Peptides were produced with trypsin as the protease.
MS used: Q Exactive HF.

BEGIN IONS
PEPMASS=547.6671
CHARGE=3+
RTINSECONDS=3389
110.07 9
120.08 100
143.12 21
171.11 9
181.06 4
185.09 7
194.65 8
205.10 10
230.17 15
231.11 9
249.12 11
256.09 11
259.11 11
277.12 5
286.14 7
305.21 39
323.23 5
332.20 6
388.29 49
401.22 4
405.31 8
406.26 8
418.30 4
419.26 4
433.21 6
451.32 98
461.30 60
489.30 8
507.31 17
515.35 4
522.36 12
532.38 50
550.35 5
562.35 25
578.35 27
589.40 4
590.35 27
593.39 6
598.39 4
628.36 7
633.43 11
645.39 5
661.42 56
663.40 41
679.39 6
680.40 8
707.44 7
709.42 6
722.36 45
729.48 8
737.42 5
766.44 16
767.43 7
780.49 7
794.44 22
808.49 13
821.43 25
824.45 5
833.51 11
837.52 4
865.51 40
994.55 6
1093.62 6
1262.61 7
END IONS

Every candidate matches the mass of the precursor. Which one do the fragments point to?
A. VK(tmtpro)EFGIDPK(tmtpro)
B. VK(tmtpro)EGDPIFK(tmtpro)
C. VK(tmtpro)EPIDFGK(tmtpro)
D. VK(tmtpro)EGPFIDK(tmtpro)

Answer: A
Matching b and y ions: 9 for A, 4 for B, 3 for C and 3 for D.

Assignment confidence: confident
What each peak is: 120.08 imm. F; 143.12 int GI-CO; 171.11 int GI; 205.10 int FG; 249.12 int EF-CO; 259.11 int EF-H2O; 277.12 int EF; 286.14 int GID; 305.21 intact tag; 332.20 y(3)^2; 433.21 int FGID; 451.32 y(1); 515.35 b(2)-NH3; 532.38 b(2); 562.35 int K(tmtpro)E; 633.43 a(3); 645.39 y(3)-H2O; 661.42 b(3); 663.40 y(3); 709.42 int K(tmtpro)EF; 766.44 int K(tmtpro)EFG; 780.49 a(4); 808.49 b(4); 833.51 y(5); 837.52 a(5); 865.51 b(5); 1093.62 b(7)